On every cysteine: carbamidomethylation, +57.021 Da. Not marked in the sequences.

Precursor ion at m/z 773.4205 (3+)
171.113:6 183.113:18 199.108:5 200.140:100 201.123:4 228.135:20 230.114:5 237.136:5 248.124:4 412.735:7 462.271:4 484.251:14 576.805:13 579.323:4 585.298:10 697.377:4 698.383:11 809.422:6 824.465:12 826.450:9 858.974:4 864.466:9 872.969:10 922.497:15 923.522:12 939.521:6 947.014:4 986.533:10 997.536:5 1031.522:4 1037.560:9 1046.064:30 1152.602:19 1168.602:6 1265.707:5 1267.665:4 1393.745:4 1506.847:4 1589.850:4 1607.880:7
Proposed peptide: NLPTINRLEVGGDIQLTHVQT - 99%
PTMs: none
Chemical formula: C100H168N30O33
Theoretical neutral mass: 2317.2390 Da
Matched intensity: 62%
Backbone bonds with an ion: 11 of 20
Protein: Galectin-9 (LGALS9, O00182)
Position in protein: 335-355
Observed mass: 2317.240 Da
Residues the ladder does not order: N1-L2, I5-E9, G11-D13, I14-Q15, Q20-T21
Identified fragments: internal PT-CO 171.113, internal PT 199.108, a2 200.140, b2 228.135, y2-H2O 230.114, internal HV 237.136, y2 248.124, y4 484.251, y5 585.298, y6 698.383, y7-NH3 809.422, b16-NH3(2+) 858.974, y8-NH3 922.497, y8 939.521, y17(2+) 947.014, b18(2+) 986.533, y18(2+) 997.536, y19(2+) 1046.064, y11 1168.602, y12 1267.665

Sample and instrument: The sample was prepared from Homo sapiens. Fragmentation by HCD.